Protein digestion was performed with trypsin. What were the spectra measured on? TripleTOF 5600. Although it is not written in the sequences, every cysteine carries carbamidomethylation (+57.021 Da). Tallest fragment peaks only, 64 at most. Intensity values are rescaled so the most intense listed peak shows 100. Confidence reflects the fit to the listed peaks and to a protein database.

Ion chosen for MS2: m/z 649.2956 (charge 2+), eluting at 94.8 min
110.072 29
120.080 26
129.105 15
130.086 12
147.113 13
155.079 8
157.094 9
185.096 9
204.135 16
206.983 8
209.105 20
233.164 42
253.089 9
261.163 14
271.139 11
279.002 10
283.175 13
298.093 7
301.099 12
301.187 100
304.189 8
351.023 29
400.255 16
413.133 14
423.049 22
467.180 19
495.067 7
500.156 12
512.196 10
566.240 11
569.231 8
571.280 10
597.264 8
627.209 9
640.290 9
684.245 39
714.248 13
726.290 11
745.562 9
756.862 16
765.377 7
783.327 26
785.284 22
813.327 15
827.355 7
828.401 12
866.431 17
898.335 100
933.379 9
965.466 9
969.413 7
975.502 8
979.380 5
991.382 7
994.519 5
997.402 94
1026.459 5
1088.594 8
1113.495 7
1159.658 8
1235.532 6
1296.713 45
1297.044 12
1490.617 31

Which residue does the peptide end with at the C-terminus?
K (lysine).

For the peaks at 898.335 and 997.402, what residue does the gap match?
The step is 99.067; valine (V) has residue mass 99.068 and matches it.

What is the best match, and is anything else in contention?
[Acetyl]-AASCHDVDVPGK
Conf.: 99%

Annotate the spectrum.
147.113 → y1
204.135 → y2
301.187 → y3
400.255 → y4
866.431 → y8
1026.459 → y9
1113.495 → y10
185.096 → b2
684.245 → b6
898.335 → b8
997.402 → b9
130.086 → y1-NH3
283.175 → y3-H2O
979.380 → b9-H2O
157.094 → a2
969.413 → a9
640.290 → prec-H2O++
500.156 → internal-SCHD
512.196 → internal-CHDV
110.072 → imm(H)

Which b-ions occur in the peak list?
b2, b6, b8 and b9.

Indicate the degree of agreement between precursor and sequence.
Calculated m/z: 649.2957; error: -0.2 ppm.

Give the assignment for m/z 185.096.
The ion observed at m/z 185.096 is b2. It represents the first 2 residues (AA), charge 1+.